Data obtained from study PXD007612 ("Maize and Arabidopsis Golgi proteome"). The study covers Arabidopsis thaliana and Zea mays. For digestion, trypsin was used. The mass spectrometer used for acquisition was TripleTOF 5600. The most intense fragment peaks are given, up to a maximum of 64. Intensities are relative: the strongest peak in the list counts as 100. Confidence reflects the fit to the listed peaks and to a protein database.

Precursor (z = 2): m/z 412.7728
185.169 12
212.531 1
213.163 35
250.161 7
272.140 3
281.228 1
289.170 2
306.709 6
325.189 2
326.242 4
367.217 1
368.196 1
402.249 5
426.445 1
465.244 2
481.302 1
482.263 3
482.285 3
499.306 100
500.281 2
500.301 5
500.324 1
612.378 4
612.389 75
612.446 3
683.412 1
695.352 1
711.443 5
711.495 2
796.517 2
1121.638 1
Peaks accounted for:
* 185.17 = a2
* 213.16 = b2
* 250.16 = y4²⁺
* 272.14 = y2-NH3
* 289.17 = y2
* 306.71 = y5²⁺
* 325.19 = PLN internal
* 326.24 = b3
* 402.25 = y3
* 482.26 = y4-NH3
* 499.31 = y4
* 500.30 = y4 isotope
* 612.38 = y5
* 711.44 = y6
Candidates, best first:
1. LVIPLNR (near certain)
Chemical formula: C38H69N11O9; Theoretical neutral mass: 823.5280 Da; Error: +3.7 ppm; Intensity explained: 66%; Cleavages seen: 5 of 6; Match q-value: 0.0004; Observed mass: 823.531 Da; Residues the ladder does not order: N6-R7